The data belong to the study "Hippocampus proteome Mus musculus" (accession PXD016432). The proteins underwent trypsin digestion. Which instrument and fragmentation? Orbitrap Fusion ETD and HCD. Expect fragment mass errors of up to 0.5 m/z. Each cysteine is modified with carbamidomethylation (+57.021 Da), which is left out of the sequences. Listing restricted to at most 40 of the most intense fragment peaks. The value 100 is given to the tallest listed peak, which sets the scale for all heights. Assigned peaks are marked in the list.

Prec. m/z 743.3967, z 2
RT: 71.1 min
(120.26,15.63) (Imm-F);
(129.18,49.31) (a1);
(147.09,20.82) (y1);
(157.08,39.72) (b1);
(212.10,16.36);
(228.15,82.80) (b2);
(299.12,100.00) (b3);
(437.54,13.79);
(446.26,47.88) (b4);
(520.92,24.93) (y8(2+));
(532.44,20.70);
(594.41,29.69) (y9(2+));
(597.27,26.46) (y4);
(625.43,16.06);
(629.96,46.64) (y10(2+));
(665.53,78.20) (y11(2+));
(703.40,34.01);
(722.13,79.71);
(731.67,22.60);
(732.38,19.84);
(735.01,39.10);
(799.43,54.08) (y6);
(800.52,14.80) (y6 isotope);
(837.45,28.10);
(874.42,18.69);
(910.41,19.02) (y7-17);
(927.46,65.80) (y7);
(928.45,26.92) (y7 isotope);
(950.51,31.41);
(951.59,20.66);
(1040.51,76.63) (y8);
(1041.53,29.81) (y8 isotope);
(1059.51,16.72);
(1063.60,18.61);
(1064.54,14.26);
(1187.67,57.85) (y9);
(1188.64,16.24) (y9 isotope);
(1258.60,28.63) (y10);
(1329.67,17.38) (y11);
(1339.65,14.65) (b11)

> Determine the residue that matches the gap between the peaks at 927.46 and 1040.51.
Delta = 113.05; match: leucine or isoleucine (L/I) (residue mass 113.08).

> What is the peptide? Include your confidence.
(+43.01)-IAAFLQSDRFFK (prob. 90%)

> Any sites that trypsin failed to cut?
1 (after R9).